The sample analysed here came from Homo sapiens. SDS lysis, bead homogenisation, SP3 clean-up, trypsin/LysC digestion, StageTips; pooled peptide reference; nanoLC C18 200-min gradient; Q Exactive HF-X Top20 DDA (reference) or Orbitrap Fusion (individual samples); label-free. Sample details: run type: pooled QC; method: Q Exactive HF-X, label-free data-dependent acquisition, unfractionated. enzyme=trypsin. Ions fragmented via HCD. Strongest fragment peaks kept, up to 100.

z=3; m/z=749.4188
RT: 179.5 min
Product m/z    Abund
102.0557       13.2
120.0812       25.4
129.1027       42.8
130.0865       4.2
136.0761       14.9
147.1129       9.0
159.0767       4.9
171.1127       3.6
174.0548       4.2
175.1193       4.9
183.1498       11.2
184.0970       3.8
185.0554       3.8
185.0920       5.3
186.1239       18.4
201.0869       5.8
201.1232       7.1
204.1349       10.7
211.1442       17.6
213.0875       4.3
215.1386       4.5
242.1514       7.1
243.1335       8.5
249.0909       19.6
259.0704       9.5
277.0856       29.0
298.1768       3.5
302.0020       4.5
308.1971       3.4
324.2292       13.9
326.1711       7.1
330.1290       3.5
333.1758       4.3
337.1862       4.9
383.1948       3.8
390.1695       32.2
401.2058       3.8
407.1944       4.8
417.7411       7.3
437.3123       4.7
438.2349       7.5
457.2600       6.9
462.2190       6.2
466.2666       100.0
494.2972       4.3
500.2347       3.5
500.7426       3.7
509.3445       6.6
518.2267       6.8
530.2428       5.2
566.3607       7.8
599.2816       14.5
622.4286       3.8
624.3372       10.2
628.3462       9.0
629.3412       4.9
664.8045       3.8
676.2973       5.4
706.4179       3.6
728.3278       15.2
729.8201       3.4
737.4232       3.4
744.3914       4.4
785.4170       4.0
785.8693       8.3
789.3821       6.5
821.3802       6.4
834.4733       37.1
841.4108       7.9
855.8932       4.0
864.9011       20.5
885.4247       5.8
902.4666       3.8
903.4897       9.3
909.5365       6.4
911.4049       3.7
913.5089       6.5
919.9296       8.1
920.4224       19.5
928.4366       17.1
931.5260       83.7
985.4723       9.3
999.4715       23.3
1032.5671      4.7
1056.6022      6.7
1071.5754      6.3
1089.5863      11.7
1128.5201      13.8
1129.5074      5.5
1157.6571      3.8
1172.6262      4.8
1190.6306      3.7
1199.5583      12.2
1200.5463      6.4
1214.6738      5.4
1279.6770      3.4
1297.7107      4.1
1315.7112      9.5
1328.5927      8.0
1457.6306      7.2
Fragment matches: 147.1129: y1, 337.1862: y2, 438.2349: y3, 624.3372: y5, 737.4232: y6, 834.4733: y7, 417.7411: y7 2+, 931.5260: y8, 466.2666: y8 2+, 1032.5671: y9, 1089.5863: y10, 1190.6306: y11, 186.1239: b2, 509.3445: b5, 622.4286: b6, 909.5365: b9, 1056.6022: b10, 1157.6571: b11, 1214.6738: b12, 1315.7112: b13, 129.1027: y1-H2O, 130.0865: y1-NH3, 913.5089: y8-H2O, 457.2600: y8-H2O 2+, 1071.5754: y10-H2O, 1172.6262: y11-H2O, 1297.7107: b13-H2O, 298.1768: internal-PIS, 308.1971: internal-PPI, 324.2292: internal-PLI, 401.2058: internal-LEGT, 407.1944: internal-GTFT, 437.3123: internal-PLIL, 494.2972: internal-PPISV, 102.0557: immonium E, 120.0812: immonium F
Proposed peptide: GKPLILEGTFTGTPPISVTW(+3.99)K (highly likely, 90%)
Mods: oxidation to kynurenine on W20; Elemental formula: C105H168N24O30; Precursor mass error: -0.6 ppm; Matched intensity: 48%; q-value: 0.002; Protein: Titin (TTN, Q8WZ42); Organism: Homo sapiens; Neutral mass: 2245.235 Da; Order not fixed by the main ion series: G1-K2, P3-I5, E7-T9, S17-V18